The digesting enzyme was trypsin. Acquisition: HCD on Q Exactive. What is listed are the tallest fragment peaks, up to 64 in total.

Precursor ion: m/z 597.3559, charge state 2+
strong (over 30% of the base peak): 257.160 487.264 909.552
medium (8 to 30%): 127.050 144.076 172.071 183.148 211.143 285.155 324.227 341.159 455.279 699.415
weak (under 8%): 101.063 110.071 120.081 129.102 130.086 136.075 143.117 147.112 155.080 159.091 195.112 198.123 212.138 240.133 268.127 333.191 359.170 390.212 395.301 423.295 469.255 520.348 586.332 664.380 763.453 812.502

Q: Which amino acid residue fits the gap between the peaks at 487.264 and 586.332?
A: A residue mass of 99.068, that of valine (V), matches the observed gap of 99.068.

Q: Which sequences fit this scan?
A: [Carbamidomethyl]-NLPLLVPGWK (prob. 85%)

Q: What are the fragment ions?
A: y1-H2O at 129.102 | y1-NH3 at 130.086 | a1 at 144.076 | y1 at 147.112 | int(PG) at 155.080 | immonium W at 159.091 | b1 at 172.071 | int(LP-CO) at 183.148 | int(LP) at 211.143 | a2 at 257.160 | b2-NH3 at 268.127 | b2 at 285.155 | int(LPL) at 324.227 | y2 at 333.191 | int(PGW) at 341.159 | y3 at 390.212 | int(PLLV) at 423.295 | y8²⁺ at 455.279 | y4-H2O at 469.255 | y4 at 487.264 | int(PLLVP) at 520.348 | y5 at 586.332 | y6 at 699.415 | y7 at 812.502 | y8 at 909.552

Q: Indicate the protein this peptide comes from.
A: Isocitrate dehydrogenase [NADP], mitochondrial (idhM, Q75JR2, Dictyostelium discoideum), residues 139 to 148.

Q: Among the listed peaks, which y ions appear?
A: y1, y2, y3, y4, y5, y6, y7 and y8.